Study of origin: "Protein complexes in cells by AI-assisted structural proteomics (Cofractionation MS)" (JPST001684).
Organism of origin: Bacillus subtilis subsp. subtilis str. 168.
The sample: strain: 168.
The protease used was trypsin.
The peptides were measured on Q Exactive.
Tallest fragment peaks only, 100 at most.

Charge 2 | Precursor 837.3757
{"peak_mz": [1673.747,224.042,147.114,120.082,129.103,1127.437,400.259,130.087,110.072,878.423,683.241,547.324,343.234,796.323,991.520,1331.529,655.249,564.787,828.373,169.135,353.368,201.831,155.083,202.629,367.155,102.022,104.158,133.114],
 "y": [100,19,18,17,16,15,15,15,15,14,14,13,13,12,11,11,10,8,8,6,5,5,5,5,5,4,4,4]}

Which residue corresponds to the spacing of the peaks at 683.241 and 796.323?
The separation is 113.082, consistent with leucine or isoleucine (L/I) at residue mass 113.084.

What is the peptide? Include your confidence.
(-17.03)-QDGFDHLTDDFGPVK
ID confidence: 0.99

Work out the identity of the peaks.
- immonium H, 110.072
- immonium F, 120.082
- y1-H2O, 129.103
- y1-NH3, 130.087
- y1, 147.114
- internal GP, 155.083
- y3, 343.234
- y4, 400.259
- y5, 547.324
- y10^2+, 564.787
- a6, 655.249
- b6, 683.241
- b7, 796.323
- precursor-H2O^2+, 828.373
- y8, 878.423
- y9, 991.520
- b10, 1127.437
- b12, 1331.529
- precursor, 1673.747

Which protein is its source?
Signal peptidase I S (sipS, P28628), residues 121 to 135.